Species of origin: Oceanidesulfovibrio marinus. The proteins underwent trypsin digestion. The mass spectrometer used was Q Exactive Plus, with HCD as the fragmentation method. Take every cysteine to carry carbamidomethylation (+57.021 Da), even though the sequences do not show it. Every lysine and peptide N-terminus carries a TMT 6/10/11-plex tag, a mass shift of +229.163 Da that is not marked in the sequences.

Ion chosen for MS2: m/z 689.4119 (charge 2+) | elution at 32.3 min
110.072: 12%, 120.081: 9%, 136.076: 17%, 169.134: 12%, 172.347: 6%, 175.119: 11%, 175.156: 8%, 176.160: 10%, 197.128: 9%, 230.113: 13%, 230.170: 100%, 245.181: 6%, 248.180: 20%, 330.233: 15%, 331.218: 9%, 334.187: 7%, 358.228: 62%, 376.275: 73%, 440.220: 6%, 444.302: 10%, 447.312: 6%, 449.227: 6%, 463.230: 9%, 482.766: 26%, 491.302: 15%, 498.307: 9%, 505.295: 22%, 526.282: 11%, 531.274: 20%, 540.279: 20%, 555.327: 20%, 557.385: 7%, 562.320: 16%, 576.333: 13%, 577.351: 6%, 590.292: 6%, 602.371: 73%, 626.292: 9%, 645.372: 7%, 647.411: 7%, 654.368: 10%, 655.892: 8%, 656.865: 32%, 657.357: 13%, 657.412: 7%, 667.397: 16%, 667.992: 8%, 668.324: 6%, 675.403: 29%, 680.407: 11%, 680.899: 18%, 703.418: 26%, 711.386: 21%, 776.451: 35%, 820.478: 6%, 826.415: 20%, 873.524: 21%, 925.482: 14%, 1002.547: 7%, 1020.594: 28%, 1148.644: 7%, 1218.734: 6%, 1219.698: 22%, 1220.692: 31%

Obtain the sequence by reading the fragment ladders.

The 2+ precursor at m/z 689.4119 corresponds to a neutral mass of 1376.809 Da.

The y series goes from the C-terminus, and its starting value is water plus a proton (19.018):
y1 376.275: +357.257 = K(+229.16)
y3 602.371: +226.096 = possibly E + P (order not shown)
y4 703.418: +101.047 = T
y6 873.524: +170.106 = possibly A + V, or G + L/I (order not shown)
y7 1020.594: +147.070 = F
Delta mass, final y ion to intact peptide (MH+): 357.22 = Q with the terminal +229.16

b series read N-terminus first; origin at a proton (1.007):
b1 358.228: +357.221 = Q with the terminal +229.16
b2 505.295: +147.067 = F
b3 562.320: +57.025 = G
b4 675.403: +113.083 = L/I
b5 776.451: +101.048 = T
b7 1002.547: +226.096 = possibly E + P (order not shown)
Interval from the last b ion to the full peptide (MH+ less H2O): 357.26 = K(+229.16)

So far the sequence reads QFGLT[226.096 Da]K, with masses in place of the unread parts. L stands for leucine or isoleucine, which have the same mass.

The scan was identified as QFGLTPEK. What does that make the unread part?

226.096 = PE (calculated 226.095)
The peptide's calculated mass is 1376.807 Da.

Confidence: 99%
Fragment matches:
ion	m/z
y1	376.275
y3	602.371
y4	703.418
y6	873.524
y7	1020.594
b1	358.228
b2	505.295
b3	562.320
b4	675.403
b5	776.451
b7	1002.547
a1	330.233
a4	647.411
precursor-H2O^2	680.407
precursor-NH3^2	680.899
immonium F	120.081
intact tag	230.170